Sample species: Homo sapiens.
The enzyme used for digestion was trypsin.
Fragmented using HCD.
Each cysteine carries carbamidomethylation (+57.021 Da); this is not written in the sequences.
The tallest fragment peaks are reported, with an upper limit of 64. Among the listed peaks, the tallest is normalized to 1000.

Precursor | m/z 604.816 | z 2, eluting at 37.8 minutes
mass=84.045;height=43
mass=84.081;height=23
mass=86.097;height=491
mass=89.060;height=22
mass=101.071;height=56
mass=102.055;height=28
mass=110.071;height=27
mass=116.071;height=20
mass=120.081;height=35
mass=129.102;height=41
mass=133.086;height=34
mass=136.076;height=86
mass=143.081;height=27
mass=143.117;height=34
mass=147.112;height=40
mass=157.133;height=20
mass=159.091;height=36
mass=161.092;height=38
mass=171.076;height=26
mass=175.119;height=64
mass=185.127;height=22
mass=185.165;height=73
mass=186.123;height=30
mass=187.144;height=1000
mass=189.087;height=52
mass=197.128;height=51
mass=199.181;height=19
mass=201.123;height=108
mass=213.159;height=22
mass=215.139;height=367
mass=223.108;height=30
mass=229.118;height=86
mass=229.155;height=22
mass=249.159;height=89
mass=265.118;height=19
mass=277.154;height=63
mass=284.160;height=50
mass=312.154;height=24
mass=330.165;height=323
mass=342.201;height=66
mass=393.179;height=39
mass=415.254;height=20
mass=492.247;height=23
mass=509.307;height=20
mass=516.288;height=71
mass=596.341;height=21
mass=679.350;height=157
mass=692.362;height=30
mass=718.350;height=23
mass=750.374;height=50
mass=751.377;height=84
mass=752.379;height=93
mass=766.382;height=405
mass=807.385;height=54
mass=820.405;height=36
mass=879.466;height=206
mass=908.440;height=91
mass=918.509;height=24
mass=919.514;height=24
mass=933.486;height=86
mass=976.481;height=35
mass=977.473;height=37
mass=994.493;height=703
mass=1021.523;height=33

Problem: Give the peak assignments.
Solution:
* 175.119 = y1
* 516.288 = y4
* 679.350 = y5
* 766.382 = y6
* 879.466 = y7
* 994.493 = y8
* 215.139 = b2
* 330.165 = b3
* 807.385 = b7
* 976.481 = y8-H2O
* 977.473 = y8-NH3
* 197.128 = b2-H2O
* 312.154 = b3-H2O
* 187.144 = a2
* 201.123 = internal LS
* 229.118 = internal LD
* 342.201 = internal LDL
* 86.097 = Imm-L/I
* 136.076 = Imm-Y

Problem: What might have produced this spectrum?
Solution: TLDLSYNNIR [secure, 99%]

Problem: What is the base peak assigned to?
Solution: Peak m/z 187.144 -> a2: the first 2 residues (TL), charge 1+, minus CO.

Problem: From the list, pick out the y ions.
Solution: y1, y4, y5, y6, y7 and y8.